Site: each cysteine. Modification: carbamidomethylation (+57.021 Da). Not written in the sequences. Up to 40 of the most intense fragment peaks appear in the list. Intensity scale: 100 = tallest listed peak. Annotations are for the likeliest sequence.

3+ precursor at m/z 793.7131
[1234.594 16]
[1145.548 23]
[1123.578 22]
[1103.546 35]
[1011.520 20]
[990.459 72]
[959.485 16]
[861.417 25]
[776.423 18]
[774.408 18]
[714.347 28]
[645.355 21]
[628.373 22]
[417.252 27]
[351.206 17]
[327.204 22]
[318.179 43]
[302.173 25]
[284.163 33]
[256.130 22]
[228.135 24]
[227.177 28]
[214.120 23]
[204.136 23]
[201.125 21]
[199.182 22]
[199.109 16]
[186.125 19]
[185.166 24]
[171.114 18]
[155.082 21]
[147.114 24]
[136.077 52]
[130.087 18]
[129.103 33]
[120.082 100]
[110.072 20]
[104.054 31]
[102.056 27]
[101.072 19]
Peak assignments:
147.114	y1 +K
204.136	y2 +G
318.179	y4 +GG
417.252	y5 +V
645.355	y7 +EV
774.408	y8 +E
959.485	y10 +NA
1145.548	y12 +GE
714.347	b6
861.417	b7 +F
990.459	b8 +E
1103.546	b9 +L
1234.594	b10 +M
129.103	y1-H2O
130.087	y1-NH3
186.125	y2-H2O
214.120	internal VGG
102.056	imm(E)
104.054	imm(M)
120.082	imm(F)
Putative peptide: ARDEELFELMGENAEEVVGGGK, 99%
Modifications: none | Formula: C100H159N27O38S | Monoisotopic mass: 2378.1060 Da | Precursor error: +4.8 ppm | Intensity explained: 57% | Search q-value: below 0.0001 | Source protein: Mitochondrial 54S ribosomal protein YmL36 (MRPL36, Q59YH5) | Species: Candida albicans

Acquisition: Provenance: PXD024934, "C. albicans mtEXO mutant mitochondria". Species sampled: Candida albicans. The study examines how loss of the main mitochondrial RNA-degrading complex (mtEXO) changes the mitochondrial proteome of Candida albicans. Proteins from mitochondria isolated from mutant and control strains were compared by LC-MS/MS. Sample conditions: material: isolated mitochondria; extract: FASP trypsin digest. Digested with trypsin. Fragment spectra were generated by HCD and measured on LTQ Orbitrap Elite.